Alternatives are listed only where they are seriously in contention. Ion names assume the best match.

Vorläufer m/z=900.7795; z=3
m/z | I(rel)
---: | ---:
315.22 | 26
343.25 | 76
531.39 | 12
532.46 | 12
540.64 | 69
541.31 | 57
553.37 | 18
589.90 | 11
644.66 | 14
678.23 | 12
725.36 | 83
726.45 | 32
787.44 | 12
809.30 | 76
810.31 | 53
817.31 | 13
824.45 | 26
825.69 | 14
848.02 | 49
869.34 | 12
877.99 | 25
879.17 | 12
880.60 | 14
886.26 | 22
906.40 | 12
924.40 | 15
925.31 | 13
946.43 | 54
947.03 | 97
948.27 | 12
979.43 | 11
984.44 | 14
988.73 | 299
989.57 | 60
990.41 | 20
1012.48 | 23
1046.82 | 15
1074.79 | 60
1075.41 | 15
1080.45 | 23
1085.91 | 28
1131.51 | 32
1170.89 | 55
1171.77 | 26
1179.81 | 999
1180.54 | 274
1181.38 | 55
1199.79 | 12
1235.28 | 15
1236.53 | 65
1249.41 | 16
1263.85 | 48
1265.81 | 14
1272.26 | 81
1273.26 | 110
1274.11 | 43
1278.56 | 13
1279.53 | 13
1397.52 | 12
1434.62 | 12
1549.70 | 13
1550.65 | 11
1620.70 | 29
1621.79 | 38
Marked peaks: {"809.30": "y6", "1080.45": "y8 +RD", "540.64": "y8++", "988.73": "y16++", "1074.79": "y18++ +GD", "1179.81": "y20++ +PI", "343.25": "b1 +(tmt)-L", "725.36": "b5", "824.45": "b6 +V", "1620.70": "b13", "946.43": "b15++ +RD", "1012.48": "b16++ +M", "1263.85": "b20++", "315.22": "a1", "726.45": "b5 isotope"}
ID: (tmt)-LPIGDVATQYFADRDMFC(nem)AGR
Match confidence: near certain
Molecular formula: C117[13C]4H183N30[15N]O35S2
Calculated mass: 2699.3039 Da
Error: +4.7 ppm
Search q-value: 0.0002
Protein match: T-complex protein 1 subunit eta (Cct7, P80313)
Protein positions: 293-313

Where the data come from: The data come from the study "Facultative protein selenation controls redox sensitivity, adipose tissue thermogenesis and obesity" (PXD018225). The biological source of the sample is Mus musculus. Protein digestion was performed with trypsin. Mass spectrometer LTQ Orbitrap Velos, fragmentation CID. Low-resolution MS/MS; allow 0.5 m/z on fragment masses.